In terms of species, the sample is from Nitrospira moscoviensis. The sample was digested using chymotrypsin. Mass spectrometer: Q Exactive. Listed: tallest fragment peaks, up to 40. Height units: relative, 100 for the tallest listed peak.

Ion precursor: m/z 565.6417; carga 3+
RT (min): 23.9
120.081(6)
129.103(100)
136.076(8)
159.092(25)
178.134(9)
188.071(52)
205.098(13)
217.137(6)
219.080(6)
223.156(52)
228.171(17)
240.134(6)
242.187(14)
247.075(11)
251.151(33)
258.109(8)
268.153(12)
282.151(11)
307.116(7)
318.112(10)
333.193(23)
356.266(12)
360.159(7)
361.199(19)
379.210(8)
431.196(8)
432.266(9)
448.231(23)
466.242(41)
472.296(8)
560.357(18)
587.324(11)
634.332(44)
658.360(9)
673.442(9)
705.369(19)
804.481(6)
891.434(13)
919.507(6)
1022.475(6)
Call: HIQSPAAADMIKVKW (high, 99%)
Modifications: none | Monoisotopic mass: 1693.8974 Da | Error: +3.5 ppm | Explained intensity: 69% | Backbone bonds with an ion: 13 of 14 | Protein match: DUF481 domain-containing protein (NITMOv2_0200, A0A0K2G6T4) | Location: 51-65 | Organism: Nitrospira moscoviensis | Neutral mass: 1693.903 Da
What each peak is:
205.098,y1
333.193,y2
432.266,y3
560.357,y4
673.442,y5
804.481,y6
919.507,y7
251.151,b2
379.210,b3
466.242,b4
282.151,b5++
634.332,b6
705.369,b7
891.434,b9
1022.475,b10
361.199,b3-H2O
448.231,b4-H2O
223.156,a2
219.080,internal DM-CO
228.171,internal KV
240.134,internal PAA
242.187,internal IK
247.075,internal DM
258.109,internal AAD
318.112,internal ADM
356.266,internal KVK
360.159,internal DMI
431.196,internal ADMI
472.296,internal MIKV
159.092,Imm-W